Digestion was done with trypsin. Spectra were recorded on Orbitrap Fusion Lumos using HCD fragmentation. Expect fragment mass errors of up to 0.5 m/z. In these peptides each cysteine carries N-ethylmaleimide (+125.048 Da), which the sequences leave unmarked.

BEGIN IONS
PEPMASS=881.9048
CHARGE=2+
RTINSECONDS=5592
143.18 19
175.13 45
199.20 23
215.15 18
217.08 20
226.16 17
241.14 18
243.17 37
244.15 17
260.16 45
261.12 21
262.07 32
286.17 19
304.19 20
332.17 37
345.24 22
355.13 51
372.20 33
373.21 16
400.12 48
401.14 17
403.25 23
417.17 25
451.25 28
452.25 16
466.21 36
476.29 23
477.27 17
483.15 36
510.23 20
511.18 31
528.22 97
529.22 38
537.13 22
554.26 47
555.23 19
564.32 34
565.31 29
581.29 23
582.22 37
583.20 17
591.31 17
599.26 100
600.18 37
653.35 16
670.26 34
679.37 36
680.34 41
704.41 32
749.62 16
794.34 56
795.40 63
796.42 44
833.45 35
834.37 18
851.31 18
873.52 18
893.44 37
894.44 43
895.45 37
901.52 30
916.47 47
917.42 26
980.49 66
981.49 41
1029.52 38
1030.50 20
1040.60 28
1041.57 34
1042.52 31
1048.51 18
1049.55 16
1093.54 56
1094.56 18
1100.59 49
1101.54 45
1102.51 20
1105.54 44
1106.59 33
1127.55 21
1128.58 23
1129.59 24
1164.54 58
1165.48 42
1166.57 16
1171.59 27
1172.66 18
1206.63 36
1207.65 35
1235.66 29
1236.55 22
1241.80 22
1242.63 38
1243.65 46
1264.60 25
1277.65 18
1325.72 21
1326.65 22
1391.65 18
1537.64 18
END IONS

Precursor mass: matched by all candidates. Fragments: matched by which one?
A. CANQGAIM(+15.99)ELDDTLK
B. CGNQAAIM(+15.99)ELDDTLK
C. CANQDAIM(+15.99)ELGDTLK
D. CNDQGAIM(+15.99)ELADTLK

Result: B, CGNQAAIM(+15.99)ELDDTLK. Match counts for b and y ions: 13 for A, 17 for B, 4 for C and 4 for D.

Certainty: 0.99
Peak identities: 260.16 [y2]; 286.17 [b2]; 372.20 [a3]; 400.12 [b3]; 401.14 [b3 M+1]; 417.17 [y7^2]; 476.29 [y4]; 510.23 [b4-H2O]; 511.18 [b4-NH3]; 528.22 [b4]; 529.22 [b4 M+1]; 581.29 [b5-H2O]; 582.22 [b5-NH3]; 583.20 [b5-NH3 M+1]; 591.31 [y5]; 599.26 [b5]; 600.18 [b5 M+1]; 653.35 [b6-NH3]; 670.26 [b6]; 704.41 [y6]; 833.45 [y7]; 834.37 [y7 M+1]; 980.49 [y8]; 981.49 [y8 M+1]; 1093.54 [y9]; 1094.56 [y9 M+1]; 1164.54 [y10]; 1165.48 [y10 M+1]; 1235.66 [y11]; 1236.55 [y11 M+1]